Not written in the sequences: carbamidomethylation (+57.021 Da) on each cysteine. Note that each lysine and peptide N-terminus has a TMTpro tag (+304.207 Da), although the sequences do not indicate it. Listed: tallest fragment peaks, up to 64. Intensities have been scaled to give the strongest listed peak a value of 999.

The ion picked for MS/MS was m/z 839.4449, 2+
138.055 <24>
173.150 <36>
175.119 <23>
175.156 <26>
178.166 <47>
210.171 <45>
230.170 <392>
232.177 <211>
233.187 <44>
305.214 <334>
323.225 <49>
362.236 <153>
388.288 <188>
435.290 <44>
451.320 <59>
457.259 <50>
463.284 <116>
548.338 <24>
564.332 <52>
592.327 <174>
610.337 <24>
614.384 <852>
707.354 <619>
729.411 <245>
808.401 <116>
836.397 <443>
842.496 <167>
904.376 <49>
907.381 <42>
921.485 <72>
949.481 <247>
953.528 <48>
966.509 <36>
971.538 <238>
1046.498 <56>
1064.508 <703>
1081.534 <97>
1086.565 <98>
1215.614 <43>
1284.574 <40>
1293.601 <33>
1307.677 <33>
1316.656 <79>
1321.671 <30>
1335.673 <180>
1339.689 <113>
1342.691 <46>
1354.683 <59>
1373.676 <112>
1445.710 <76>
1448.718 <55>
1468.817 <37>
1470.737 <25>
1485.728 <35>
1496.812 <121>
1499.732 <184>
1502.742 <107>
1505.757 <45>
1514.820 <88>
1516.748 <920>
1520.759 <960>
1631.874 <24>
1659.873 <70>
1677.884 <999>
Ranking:
1. GTEDELDKY, near certain, 99%
Mods: only the fixed ones | Molecular formula: C61[13C]14H118N12[15N]4O26 | Explained intensity: 57% | Backbone bonds with an ion: 8 of 8 | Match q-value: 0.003 | Measured neutral mass: 1676.875 Da | Peptide ends: one end was not made by the enzyme
What each peak is:
  1677.88 prec
  614.38 y2
  1064.51 b7
  707.35 b4
  836.40 b5
  305.21 whole tag
  949.48 b6
  729.41 y3
  971.54 y5
  592.33 b3
  842.50 y4
  362.24 b1
  1496.81 b8
  463.28 b2
  808.40 a5
  1086.57 y6
  1316.66 y8
  921.49 a6
  1046.50 b7-H2O
  564.33 a3
  953.53 y5-H2O
  435.29 a2
  1215.61 y7
  1468.82 a8
  548.34 int(DK)

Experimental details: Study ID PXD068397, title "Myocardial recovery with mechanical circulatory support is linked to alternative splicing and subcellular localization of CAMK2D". Source organism: Homo sapiens. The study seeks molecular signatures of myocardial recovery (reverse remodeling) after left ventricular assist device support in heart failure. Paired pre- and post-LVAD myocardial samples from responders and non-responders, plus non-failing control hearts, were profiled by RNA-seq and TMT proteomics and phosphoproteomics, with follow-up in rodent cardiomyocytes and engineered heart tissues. Enzymatic digestion was performed using trypsin. Measured on Q Exactive HF-X. Where isotope peaks gave a fragment's charge, it was converted to its singly charged m/z.